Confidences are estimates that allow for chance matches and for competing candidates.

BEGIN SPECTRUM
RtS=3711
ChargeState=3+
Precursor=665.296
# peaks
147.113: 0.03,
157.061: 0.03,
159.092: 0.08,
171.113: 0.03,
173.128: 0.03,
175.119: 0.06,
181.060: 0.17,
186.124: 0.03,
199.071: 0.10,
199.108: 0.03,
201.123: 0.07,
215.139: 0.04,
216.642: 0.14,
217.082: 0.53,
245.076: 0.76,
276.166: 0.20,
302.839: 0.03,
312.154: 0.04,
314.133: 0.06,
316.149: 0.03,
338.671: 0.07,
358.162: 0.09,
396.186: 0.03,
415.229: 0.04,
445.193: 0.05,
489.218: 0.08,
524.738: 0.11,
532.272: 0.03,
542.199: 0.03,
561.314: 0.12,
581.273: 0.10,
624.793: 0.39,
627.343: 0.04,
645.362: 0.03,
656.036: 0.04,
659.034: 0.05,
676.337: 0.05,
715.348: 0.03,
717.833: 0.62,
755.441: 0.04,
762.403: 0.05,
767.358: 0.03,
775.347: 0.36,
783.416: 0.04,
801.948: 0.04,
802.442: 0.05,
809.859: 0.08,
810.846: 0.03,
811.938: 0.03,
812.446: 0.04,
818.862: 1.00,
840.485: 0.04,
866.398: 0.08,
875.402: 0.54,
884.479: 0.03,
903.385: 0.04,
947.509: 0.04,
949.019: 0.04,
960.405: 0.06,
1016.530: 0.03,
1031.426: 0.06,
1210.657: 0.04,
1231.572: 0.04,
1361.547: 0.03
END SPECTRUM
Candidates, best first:
- DELSDWSLAGEDDRETR (very high, 99%)
PTMs: none
Chemical formula: C81H124N24O35
Calculated monoisotopic mass: 1992.8661 Da
Intensity explained: 76%
Bond coverage: 13 of 16
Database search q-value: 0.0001
Protein match: RNA-binding protein FXR1 (Fxr1, Q61584)
Protein positions: 446-462
Fragment annotation: 175.119 y1 | 276.166 y2 | 561.314 y4 | 676.337 y5 | 338.671 y5++ | 396.186 y6++ | 489.218 y8++ | 524.738 y9++ | 581.273 y10++ | 624.793 y11++ | 717.833 y12++ | 775.347 y13++ | 818.862 y14++ | 875.402 y15++ | 245.076 b2 | 358.162 b3 | 445.193 b4 | 903.385 y7-NH3 | 960.405 y8-NH3 | 809.859 y14-H2O++ | 866.398 y15-H2O++ | 217.082 a2 | 173.128 LS-CO internal | 201.123 LS internal | 316.149 LSD internal | 159.092 imm(W)

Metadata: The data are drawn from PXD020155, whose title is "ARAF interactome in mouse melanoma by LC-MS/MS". Source organism: Mus musculus. The sample: strain: NRAS-mutated mouse melanoma cells; material: cultured melanoma cells; medium: HAM F-12 with 10% fetal bovine serum; extract: anti-ARAF immunoprecipitation, on-bead tryptic digest. The digestion used trypsin. Instrument used: Q Exactive HF-X. Fragmentation used: HCD.